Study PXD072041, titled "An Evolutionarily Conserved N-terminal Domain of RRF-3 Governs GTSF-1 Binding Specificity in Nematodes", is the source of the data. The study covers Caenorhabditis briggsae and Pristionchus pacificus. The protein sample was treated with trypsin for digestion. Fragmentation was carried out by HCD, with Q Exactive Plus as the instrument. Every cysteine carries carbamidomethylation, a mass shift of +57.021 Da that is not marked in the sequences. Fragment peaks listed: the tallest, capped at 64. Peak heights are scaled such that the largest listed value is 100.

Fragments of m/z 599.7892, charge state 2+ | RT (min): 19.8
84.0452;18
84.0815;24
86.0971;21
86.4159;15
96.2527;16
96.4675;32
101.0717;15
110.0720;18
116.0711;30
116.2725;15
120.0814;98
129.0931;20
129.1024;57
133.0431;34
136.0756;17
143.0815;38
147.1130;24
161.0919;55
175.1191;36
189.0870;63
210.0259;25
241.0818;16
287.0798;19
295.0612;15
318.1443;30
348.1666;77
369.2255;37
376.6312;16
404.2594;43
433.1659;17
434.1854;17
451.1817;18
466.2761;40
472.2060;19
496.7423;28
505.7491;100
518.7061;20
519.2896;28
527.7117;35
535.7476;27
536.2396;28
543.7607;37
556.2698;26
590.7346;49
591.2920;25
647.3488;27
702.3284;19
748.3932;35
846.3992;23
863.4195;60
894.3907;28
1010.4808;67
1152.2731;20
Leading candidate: STFDTQDTRK (0.99)
Modified residues: none; Elemental formula: C49H79N15O20; Error: +1.1 ppm; Matched intensity: 50%; Bond coverage: 8 of 9; Organism: Pristionchus pacificus; Neutral mass: 1197.564 Da; Residues whose order the peaks leave open: T8-R9
Peaks accounted for: immonium Q-NH3 (84.05), immonium K-NH3 (84.08), immonium Q (101.07), immonium F (120.08), y1-H2O (129.10), y1 (147.11), a2 (161.09), b2 (189.09), b3-H2O (318.14), y3 (404.26), b4-H2O (433.17), b4 (451.18), y8-H2O^2 (496.74), y8^2 (505.75), y4 (519.29), y9^2 (556.27), y5 (647.35), y6 (748.39), y7-NH3 (846.40), y7 (863.42), y8 (1010.48)